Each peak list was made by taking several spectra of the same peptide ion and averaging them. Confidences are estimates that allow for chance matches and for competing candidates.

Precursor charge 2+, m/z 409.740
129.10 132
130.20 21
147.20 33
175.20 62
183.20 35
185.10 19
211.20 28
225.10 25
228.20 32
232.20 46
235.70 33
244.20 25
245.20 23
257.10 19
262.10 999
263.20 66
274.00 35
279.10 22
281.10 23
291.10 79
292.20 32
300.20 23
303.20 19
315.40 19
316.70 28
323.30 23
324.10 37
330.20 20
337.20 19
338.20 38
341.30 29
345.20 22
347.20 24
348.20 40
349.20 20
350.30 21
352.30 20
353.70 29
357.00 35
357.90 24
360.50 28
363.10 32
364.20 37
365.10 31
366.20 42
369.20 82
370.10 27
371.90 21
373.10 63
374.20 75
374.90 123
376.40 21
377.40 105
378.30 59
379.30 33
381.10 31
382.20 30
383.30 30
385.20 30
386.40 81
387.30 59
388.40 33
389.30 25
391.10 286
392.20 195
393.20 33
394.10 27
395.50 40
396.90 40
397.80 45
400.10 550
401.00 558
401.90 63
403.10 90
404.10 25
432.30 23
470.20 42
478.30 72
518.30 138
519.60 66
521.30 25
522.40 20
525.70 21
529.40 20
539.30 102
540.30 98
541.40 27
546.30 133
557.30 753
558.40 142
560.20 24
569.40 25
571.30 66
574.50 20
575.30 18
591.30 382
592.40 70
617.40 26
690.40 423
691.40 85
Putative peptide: KVITDSR
Match confidence: almost certain, 99%
Chemical formula: C34H63N11O12 | Monoisotopic mass: 817.4658 Da | Cleavages seen: 5 of 6 | Stretches of unproven order: T4-D5
Marked peaks: 175.20 y1, 262.10 y2, 478.30 y4, 591.30 y5, 690.40 y6, 228.20 b2, 341.30 b3, 557.30 b5, 211.20 b2-NH3, 539.30 b5-H2O, 401.00 prec-H2O 2+, 558.40 b5 isotope, 592.40 y5 isotope, 691.40 y6 isotope

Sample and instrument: Species: Schizosaccharomyces pombe. Acquired with CID fragmentation. Fragment masses are of low resolution, good to about 0.5 m/z.